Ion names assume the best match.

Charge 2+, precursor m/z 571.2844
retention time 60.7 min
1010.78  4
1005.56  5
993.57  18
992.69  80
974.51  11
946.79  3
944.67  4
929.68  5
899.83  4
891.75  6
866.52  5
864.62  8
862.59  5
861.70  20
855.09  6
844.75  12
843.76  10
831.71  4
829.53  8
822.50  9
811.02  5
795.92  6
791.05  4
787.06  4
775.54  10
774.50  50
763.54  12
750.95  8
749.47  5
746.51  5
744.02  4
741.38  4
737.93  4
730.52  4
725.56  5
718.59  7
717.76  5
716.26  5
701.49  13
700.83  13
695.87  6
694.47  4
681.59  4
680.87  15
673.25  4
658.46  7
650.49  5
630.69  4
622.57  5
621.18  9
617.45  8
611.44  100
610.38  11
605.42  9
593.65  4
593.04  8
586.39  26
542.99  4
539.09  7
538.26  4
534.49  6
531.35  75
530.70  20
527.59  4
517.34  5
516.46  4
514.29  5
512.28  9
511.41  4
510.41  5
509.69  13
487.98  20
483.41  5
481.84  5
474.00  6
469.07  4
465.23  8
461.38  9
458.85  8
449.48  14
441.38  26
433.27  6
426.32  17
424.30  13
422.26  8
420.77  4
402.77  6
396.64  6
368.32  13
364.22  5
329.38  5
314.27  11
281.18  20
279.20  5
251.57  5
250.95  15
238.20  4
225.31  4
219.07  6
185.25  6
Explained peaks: 281.18 (y2), 368.32 (y3), 424.30 (b4-NH3), 441.38 (b4), 512.28 (b5), 531.35 (y4), 611.44 (b6), 701.49 (y6), 774.50 (b7), 775.54 (b7 isotope), 829.53 (y7), 861.70 (b8), 862.59 (b8 isotope), 974.51 (b9-H2O), 992.69 (b9), 993.57 (b9 isotope)
Ranking:
- KALQAVYSMM, secure
Calculated monoisotopic mass: 1140.5671 Da | Explained intensity: 45% | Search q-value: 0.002 | Protein: Complement factor B (CFB, P00751) | Location: 357-366 | Protein's organism: Homo sapiens | Neutral mass: 1140.554 Da | Specificity: one end was not made by the enzyme

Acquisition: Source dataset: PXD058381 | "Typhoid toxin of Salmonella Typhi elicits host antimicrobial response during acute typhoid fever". Species of origin: Homo sapiens. The sample: material: blood plasma, immunodepleted of 14 abundant proteins. The proteins were cleaved with trypsin. Instrument: LTQ Orbitrap Elite; fragmentation: CID. Fragments were measured at unit resolution, so match them within 0.5 m/z.